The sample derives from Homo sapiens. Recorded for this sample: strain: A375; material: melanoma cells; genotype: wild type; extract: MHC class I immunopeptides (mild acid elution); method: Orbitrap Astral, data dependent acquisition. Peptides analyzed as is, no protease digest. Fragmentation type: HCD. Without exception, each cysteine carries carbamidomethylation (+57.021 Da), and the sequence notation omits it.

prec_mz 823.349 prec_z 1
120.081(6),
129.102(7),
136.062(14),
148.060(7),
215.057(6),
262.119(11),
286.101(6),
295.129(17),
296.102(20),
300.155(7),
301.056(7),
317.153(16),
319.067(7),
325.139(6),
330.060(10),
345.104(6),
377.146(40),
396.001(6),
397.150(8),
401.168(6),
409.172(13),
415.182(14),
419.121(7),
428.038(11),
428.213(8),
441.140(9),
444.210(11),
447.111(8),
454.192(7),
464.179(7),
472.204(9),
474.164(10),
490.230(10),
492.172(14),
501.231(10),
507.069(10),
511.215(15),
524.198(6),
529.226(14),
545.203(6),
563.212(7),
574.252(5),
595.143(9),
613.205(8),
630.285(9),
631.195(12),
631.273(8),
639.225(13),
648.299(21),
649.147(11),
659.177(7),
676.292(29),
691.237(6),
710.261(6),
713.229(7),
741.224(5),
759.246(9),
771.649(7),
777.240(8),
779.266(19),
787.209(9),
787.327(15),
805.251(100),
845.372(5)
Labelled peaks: 120.08: imm F, 148.06: y1, 262.12: int. GGF, 295.13: y2, 300.16: b3, 345.10: int. DDGG, 377.15: int. DGGF, 409.17: y4, 415.18: b4, 444.21: a5, 454.19: b5-H2O, 472.20: b5, 501.23: a6, 511.22: b6-H2O, 524.20: y5, 529.23: b6, 639.23: y6, 648.30: a7, 676.29: b7, 710.26: y7
Best match: LADDGGFE
Match confidence: 99%
Mods: none | Calculated mass: 822.3396 Da | Bond coverage: 7 of 7 | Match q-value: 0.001 | Protein: N-sulphoglucosamine sulphohydrolase (SGSH, P51688) | Observed mass: 822.342 Da | Order not fixed by the main ion series: none